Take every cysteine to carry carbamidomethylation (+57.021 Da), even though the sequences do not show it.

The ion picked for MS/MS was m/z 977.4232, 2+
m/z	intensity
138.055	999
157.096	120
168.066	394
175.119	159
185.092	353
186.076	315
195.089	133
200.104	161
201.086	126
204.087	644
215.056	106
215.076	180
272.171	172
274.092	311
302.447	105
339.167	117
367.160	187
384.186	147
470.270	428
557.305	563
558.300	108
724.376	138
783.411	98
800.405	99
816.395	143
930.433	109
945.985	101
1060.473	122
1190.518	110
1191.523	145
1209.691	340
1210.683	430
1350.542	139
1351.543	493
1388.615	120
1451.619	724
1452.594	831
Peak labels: 175.119 [y1], 272.171 [y2], 470.270 [y4], 557.305 [y5], 800.405 [y7], 1191.523 [y10], 1351.543 [y11], 1452.594 [y12], 200.104 [b2], 384.186 [b4-H2O]
Top hit: AQTTVTCM[+15.9949]EN[+0.9840]GWSPTPR as its M+1 isotope
Confidence: 65%
Competing matches: AQ[+0.9840]TTVTCMEN[+0.9840]GW[+15.9949]SPTPR (confidence 20%)
Protein: Complement factor H (CFH, P08603)
Protein positions: 425-441
Species: Homo sapiens

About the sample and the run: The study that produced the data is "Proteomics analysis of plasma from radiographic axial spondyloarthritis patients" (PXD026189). Sample species: Homo sapiens. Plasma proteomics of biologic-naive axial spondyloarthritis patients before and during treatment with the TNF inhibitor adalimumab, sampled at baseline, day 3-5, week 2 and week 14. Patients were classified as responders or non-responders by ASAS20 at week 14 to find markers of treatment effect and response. Digest: trypsin. Data were collected on Q Exactive HF.